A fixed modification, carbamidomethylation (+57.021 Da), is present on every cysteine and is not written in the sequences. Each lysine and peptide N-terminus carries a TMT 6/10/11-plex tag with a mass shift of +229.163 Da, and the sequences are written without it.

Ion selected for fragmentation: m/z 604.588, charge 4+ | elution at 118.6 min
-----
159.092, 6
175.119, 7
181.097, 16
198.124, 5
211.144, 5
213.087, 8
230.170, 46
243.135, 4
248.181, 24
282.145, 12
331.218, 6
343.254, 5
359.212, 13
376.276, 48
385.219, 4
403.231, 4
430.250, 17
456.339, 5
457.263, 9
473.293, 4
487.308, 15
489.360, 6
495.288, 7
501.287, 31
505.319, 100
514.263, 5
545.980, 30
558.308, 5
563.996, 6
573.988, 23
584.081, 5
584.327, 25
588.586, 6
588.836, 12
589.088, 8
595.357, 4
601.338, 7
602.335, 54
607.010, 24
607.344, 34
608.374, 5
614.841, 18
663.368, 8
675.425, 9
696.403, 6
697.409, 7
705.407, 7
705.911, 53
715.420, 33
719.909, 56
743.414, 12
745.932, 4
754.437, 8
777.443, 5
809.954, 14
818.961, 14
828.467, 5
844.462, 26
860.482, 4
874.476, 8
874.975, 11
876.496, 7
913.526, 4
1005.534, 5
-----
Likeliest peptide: EAATLEVERPLPM(ox)EVEK, high, 99%
PTMs: oxidation on M13 | Calculated monoisotopic mass: 2414.3133 Da | Explained intensity: 56% | Cleavages seen: 11 of 16 | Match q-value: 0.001 | Organism: Homo sapiens
What each peak is: 376.276 (y1+) | 505.319 (y2+) | 359.212 (b1+) | 430.250 (b2+) | 501.287 (b3+) | 602.335 (b4+) | 715.420 (b5+) | 844.462 (b6+) | 614.841 (b9++) | 663.368 (b10++) | 719.909 (b11++) | 487.308 (y2-H2O+) | 584.327 (b4-H2O+) | 697.409 (b5-H2O+) | 331.218 (a1+) | 473.293 (a3+) | 588.586 (prec-CH4SO++++) | 211.144 (int PL) | 243.135 (int LE) | 385.219 (int VER) | 514.263 (int EVER) | 230.170 (whole tag) | 588.836 (prec-CH4SO++++ isotope) | 589.088 (prec-CH4SO++++ 2nd isotope)

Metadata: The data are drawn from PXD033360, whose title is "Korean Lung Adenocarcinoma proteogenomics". The sample is from Homo sapiens. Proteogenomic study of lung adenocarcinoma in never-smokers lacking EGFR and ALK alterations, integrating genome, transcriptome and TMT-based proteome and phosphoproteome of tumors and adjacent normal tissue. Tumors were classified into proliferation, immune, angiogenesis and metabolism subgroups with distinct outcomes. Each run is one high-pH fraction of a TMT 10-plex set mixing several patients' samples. Sample conditions: material: lung tissue; clinical group: never-smoker lung adenocarcinoma without EGFR or ALK alteration; extract: tryptic peptides, high-pH reversed-phase fraction, global proteome; fraction: 22. Protease: trypsin. MS instrument: Q Exactive | fragmentation: HCD.